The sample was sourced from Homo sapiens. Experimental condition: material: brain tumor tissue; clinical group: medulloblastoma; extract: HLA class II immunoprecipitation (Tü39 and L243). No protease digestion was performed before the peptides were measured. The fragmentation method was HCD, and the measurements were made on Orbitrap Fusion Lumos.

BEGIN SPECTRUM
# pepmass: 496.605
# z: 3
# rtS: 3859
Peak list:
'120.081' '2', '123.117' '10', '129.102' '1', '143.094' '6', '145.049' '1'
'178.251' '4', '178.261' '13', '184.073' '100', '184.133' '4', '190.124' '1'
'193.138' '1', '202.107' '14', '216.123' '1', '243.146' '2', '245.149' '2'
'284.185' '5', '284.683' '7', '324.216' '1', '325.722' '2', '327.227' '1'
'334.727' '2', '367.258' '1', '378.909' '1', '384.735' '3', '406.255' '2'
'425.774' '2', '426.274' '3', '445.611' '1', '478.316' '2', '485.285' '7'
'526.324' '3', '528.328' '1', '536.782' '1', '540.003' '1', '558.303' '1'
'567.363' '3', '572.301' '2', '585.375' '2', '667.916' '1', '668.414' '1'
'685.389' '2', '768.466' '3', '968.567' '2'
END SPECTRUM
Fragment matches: 536.782 (b(9)++), 572.301 (b(10)++), 120.081 (imm. F)
Candidate: FDNKFHIIGAVGIG
How sure: low, 60%